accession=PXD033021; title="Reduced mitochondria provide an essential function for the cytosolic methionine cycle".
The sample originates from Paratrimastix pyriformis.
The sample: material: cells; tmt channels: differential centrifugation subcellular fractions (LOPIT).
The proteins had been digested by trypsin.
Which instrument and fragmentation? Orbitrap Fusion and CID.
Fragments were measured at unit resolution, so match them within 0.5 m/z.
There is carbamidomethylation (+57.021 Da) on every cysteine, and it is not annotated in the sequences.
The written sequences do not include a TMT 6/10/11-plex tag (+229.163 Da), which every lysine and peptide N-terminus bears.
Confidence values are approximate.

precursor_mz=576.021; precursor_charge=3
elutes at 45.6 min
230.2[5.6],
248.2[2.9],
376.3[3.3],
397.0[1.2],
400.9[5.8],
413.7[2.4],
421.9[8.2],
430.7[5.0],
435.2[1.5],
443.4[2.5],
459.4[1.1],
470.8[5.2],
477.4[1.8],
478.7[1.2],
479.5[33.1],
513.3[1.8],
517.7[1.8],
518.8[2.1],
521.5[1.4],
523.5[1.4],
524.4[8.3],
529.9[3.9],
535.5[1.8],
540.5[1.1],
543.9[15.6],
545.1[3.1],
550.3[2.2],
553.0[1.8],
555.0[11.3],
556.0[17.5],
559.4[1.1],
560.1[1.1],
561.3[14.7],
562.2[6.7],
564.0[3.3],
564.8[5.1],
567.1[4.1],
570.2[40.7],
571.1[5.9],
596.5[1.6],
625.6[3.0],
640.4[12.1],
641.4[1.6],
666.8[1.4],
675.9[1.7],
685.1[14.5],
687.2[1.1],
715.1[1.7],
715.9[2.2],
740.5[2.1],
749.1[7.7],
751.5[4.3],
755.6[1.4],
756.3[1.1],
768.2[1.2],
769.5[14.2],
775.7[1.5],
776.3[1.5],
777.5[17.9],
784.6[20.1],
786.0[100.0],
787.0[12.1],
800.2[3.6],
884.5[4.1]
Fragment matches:
376.3  y1
421.9  b3++
479.5  b4++
543.9  b5++
561.3  y7-H2O++
625.6  b6++
640.4  y3
641.4  y3 iso1
751.5  y4-H2O
769.5  y4
884.5  y5
Call: KVRDEYTK
Certainty: firm
Other contenders: n/a
PTMs: only the fixed ones; Molecular formula: C69[13C]12H135N16[15N]3O21; Intensity explained: 24%; Bond coverage: 5 of 7; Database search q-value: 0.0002; Precursor neutral mass: 1725.041 Da